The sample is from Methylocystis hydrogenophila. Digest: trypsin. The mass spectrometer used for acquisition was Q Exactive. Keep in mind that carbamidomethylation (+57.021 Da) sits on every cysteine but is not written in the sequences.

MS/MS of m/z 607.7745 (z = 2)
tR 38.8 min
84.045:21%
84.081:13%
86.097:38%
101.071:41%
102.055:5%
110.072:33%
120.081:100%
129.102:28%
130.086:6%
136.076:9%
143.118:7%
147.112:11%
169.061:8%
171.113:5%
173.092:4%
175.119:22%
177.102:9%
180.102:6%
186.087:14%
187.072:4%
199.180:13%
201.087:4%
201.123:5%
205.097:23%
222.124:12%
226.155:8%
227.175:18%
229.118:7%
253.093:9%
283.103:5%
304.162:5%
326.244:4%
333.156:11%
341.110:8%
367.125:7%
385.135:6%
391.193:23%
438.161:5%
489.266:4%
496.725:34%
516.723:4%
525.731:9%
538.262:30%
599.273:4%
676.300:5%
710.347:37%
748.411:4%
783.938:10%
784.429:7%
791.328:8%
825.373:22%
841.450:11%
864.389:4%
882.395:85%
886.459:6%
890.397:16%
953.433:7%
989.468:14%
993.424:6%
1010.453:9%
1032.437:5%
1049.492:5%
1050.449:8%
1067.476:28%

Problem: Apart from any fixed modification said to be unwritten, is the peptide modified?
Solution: Modifications to report: none.

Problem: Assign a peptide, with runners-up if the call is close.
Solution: FGQGDTAFSER 0.99

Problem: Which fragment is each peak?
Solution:
ion	m/z
y1	175.119
y2	304.162
y3	391.193
y4	538.262
y6	710.347
y7	825.373
y8	882.395
y9	1010.453
y10	1067.476
b2	205.097
b3	333.156
y8-H2O	864.389
y9-NH3	993.424
y9-H2O++	496.725
y10-NH3	1050.449
y10-NH3++	525.731
a2	177.102
internal-TA	173.092
internal-GQ	186.087
imm E-H2O	84.045
imm Q	101.071
imm E	102.055
imm F	120.081

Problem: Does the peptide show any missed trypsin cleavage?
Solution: No missed sites.

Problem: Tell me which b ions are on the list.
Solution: b2 and b3.